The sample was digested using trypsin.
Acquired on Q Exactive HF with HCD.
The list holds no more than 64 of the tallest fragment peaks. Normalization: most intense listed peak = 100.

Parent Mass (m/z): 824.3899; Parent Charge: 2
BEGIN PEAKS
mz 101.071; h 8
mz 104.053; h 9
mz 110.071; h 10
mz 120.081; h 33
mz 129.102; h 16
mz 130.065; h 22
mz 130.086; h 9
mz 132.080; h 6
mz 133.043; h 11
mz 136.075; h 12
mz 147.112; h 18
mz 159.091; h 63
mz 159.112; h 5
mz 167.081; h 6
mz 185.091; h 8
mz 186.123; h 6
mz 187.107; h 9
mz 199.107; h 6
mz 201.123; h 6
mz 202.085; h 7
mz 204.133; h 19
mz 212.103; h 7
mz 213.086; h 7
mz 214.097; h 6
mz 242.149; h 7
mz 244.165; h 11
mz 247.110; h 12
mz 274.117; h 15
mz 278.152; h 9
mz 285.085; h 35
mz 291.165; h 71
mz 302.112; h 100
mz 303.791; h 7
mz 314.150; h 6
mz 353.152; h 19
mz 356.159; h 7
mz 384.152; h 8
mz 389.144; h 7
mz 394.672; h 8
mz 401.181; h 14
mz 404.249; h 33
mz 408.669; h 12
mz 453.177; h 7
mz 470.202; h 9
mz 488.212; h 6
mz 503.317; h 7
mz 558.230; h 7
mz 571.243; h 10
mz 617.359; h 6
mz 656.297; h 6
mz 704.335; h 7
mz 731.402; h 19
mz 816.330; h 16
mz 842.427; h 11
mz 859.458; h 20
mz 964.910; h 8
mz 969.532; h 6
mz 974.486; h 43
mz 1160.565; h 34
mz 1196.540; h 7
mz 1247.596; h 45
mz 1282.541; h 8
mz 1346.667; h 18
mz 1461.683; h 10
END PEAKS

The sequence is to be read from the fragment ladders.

With a charge of 2+, the precursor at m/z 824.3899 amounts to 1646.765 Da as a neutral molecule.

y series read C-terminus first; origin at water plus a proton (19.018):
y1 147.112: +128.094 = K
y2 204.133: +57.021 = G
y3 291.165: +87.032 = S
y4 404.249: +113.084 = L/I
y5 503.317: +99.068 = V
y6 617.359: +114.042 = N
y7 731.402: +114.043 = N
y8 859.458: +128.056 = Q
y9 974.486: +115.028 = D
y10 1160.565: +186.079 = W
y11 1247.596: +87.031 = S
y12 1346.667: +99.071 = V
y13 1461.683: +115.016 = D
From the final y ion to the whole peptide (MH+): 186.09 = W

Reading the b ions from the N-terminus, with a proton (1.007) as the start:
b2 302.112: +301.105 = a gap consistent with D + W
b3 401.181: +99.069 = V
b4 488.212: +87.031 = S

The peptide matched here is WDVSWDQNNVISGK; its mass is calculated as 1646.769 Da. The mass differences alone cannot distinguish L from I.

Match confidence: 0.99
Peak identities:
147.11 y1
204.13 y2
291.17 y3
404.25 y4
503.32 y5
617.36 y6
731.40 y7
859.46 y8
974.49 y9
1160.57 y10
1247.60 y11
1346.67 y12
1461.68 y13
302.11 b2
401.18 b3
488.21 b4
129.10 y1-H2O
130.09 y1-NH3
186.12 y2-H2O
187.11 y2-NH3
842.43 y8-NH3
470.20 b4-H2O
274.12 a2
201.12 int(IS)
389.14 int(SWD)
101.07 imm Q
159.09 imm W